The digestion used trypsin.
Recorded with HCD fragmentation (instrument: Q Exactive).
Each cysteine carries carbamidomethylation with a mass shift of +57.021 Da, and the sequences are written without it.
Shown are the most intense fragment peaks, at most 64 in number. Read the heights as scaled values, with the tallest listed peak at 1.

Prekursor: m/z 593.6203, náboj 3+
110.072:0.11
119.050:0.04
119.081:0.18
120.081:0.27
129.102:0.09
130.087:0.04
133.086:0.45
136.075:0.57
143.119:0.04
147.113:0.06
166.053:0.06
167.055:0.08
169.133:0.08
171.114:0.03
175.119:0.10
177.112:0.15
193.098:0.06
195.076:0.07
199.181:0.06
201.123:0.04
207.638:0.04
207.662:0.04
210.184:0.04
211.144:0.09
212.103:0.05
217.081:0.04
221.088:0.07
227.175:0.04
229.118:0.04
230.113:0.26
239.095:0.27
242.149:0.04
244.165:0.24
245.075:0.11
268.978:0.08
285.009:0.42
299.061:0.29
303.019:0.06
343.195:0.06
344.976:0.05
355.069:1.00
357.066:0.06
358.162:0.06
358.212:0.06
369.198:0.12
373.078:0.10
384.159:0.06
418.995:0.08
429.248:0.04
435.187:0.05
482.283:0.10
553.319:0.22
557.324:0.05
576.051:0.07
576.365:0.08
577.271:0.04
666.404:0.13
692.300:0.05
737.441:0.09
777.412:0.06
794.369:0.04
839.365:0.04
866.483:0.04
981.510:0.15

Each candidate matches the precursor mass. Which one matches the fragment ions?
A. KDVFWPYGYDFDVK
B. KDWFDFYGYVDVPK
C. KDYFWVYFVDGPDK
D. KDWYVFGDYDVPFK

B, namely KDWFDFYGYVDVPK. Matched ions (b and y): 2 for A, 7 for B, 1 for C and 1 for D.

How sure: firm, 99%
Assigned peaks: 147.113 y1 +K; 244.165 y2 +P; 557.324 y5 +VDV; 777.412 y7 +GY; 577.271 b4; 692.300 b5 +D; 839.365 b6 +F; 129.102 y1-H2O; 130.087 y1-NH3; 120.081 imm F; 136.075 imm Y